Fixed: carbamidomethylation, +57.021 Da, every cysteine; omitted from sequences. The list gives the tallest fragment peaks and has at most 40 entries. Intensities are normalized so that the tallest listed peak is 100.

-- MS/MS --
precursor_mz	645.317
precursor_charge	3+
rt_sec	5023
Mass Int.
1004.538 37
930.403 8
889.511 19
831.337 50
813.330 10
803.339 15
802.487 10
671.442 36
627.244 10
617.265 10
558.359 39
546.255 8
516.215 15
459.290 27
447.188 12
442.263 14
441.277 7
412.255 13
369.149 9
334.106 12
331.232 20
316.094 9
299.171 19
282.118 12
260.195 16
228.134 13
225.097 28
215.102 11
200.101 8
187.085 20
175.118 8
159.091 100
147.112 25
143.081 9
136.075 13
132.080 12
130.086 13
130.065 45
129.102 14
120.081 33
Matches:
- SHGSFEWVDSMLVQALK (very high, 99%)
Protein match: Midasin (Mdn1, A2ANY6) | Species: Mus musculus | Residues the ladder does not order: S1-H2, E6-W7
Assigned peaks:
- F immonium, 120.081
- y1-18, 129.102
- y1-17, 130.086
- y1, 147.112
- W immonium, 159.091
- int. QA, 200.101
- int. VD, 215.102
- b2, 225.097
- int. VQ, 228.134
- y2, 260.195
- b3, 282.118
- int. VQA, 299.171
- int. DSM-18, 316.094
- y3, 331.232
- int. DSM, 334.106
- b4, 369.149
- int. LVQA, 412.255
- y4-18, 441.277
- y4-17, 442.263
- int. DSML, 447.188
- y4, 459.290
- b5, 516.215
- y5, 558.359
- b6-18, 627.244
- y6, 671.442
- y7, 802.487
- a7, 803.339
- b7-18, 813.330
- b7, 831.337
- y8, 889.511
- b8, 930.403
- y9, 1004.538

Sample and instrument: Taxonomy: Mus musculus. Conditions of this sample: material: male germ cells; fraction: fraction 4. The proteins underwent trypsin digestion. The mass spectrometer used was Q Exactive HF, with HCD as the fragmentation method.